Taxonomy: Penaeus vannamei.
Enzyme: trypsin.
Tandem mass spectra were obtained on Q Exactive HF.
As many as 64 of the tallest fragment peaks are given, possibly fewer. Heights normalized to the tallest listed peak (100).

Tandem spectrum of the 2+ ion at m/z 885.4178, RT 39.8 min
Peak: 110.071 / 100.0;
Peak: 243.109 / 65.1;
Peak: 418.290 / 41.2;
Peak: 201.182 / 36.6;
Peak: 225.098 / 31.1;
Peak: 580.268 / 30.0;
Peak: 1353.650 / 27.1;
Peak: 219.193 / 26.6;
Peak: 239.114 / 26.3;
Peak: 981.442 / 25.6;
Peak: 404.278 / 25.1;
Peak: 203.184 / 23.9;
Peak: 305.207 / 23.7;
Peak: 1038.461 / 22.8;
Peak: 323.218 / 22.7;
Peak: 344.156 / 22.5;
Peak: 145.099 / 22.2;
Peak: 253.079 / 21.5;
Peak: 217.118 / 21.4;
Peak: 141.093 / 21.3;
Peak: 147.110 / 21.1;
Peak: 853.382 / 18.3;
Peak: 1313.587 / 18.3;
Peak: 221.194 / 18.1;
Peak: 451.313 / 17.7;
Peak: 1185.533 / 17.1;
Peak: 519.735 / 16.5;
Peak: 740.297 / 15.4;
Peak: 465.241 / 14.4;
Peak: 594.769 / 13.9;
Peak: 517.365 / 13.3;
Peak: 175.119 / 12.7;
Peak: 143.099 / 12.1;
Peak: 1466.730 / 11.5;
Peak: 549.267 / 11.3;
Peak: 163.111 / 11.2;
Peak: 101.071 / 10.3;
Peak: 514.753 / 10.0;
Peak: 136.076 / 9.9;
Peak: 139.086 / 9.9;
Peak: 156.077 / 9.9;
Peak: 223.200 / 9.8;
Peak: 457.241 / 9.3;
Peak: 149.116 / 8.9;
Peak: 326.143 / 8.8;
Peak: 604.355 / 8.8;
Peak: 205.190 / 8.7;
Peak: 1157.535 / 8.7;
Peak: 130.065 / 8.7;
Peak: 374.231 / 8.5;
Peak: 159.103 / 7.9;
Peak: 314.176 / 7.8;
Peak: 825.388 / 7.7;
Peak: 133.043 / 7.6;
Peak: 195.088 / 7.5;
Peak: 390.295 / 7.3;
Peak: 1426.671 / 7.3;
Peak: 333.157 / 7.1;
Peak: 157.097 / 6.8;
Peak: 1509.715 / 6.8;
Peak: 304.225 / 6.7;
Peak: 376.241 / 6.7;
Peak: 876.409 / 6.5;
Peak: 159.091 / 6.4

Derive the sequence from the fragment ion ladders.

For precursor m/z 885.4178 and charge 2+: neutral mass 1768.821 Da.

The y series goes from the C-terminus, and its starting value is water plus a proton (19.018):
y2 243.109: +224.091 = possibly H + S (order not shown)
y3 344.156: +101.047 = T
y4 457.241: +113.085 = L/I
How far from the last y ion to MH+? 1312.59 = a stretch that the mass alone does not identify

b ladder, read from the N-terminal end, beginning with a proton (1.007):
b1 465.241: +464.234 = C(+57.02) with the terminal +304.21
b2 580.268: +115.027 = D
b3 740.297: +160.029 = C(+57.02)
b4 853.382: +113.085 = L/I
b5 981.442: +128.060 = Q
b6 1038.461: +57.019 = G
b7 1185.533: +147.072 = F
b8 1313.587: +128.054 = Q
b9 1426.671: +113.084 = L/I
MH+ minus water minus the last b ion: 325.15 = a stretch that the mass alone does not identify

What the steps support is (itraq8)-C(cam)DC(cam)LQGFQLT[224.091 Da]; they leave the rest open. Each L may be isoleucine.

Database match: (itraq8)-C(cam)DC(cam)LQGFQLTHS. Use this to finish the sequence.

224.091 Da is HS, whose residues add up to 224.091.
The whole peptide comes to 1768.818 Da, against 1768.821 measured.

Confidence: secure
Fragment ions:
| m/z | ion |
|---|---|
| 101.071 | immonium Q |
| 110.071 | immonium H |
| 133.043 | immonium C(cam) |
| 225.098 | y2-H2O |
| 243.109 | y2 |
| 326.143 | y3-H2O |
| 333.157 | int. QGF |
| 344.156 | y3 |
| 457.241 | y4 |
| 465.241 | b1 |
| 580.268 | b2 |
| 740.297 | b3 |
| 825.388 | a4 |
| 853.382 | b4 |
| 876.409 | precursor-H2O(2+) |
| 981.442 | b5 |
| 1038.461 | b6 |
| 1157.535 | a7 |
| 1185.533 | b7 |
| 1313.587 | b8 |
| 1426.671 | b9 |
| 1509.715 | b10-H2O |